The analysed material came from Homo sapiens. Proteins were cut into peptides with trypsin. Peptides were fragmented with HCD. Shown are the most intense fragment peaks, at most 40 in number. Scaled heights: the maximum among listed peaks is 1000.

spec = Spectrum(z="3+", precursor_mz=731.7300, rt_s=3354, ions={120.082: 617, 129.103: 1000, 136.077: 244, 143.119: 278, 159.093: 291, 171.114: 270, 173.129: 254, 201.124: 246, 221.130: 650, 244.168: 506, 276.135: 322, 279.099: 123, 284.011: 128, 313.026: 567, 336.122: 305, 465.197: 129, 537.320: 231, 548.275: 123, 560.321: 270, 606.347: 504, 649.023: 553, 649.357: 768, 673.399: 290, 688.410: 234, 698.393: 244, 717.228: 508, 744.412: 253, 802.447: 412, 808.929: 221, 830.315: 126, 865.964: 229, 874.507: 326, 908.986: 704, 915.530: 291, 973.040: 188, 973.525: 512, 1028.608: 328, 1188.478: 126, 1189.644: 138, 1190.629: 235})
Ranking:
* TFKSLENAIEWSVKSGQIR	fairly high, 90%
Formula: C98H157N27O30 | Precursor error: +4.2 ppm | Bond coverage: 8 of 18 | Order taken from the database: T1-F2, S4-L5, N7-I9, E10-W11, S12-V13, S15-R19
Identified fragments:
m/z 120.08: F immonium
m/z 159.09: W immonium
m/z 221.13: a2
m/z 560.32: y5
m/z 649.02: y17+++
m/z 649.36: y17+++ 13C
m/z 688.41: y6
m/z 744.41: y13++
m/z 808.93: y14++
m/z 874.51: y8
m/z 908.99: y16++
m/z 973.04: y17++
m/z 1189.64: y10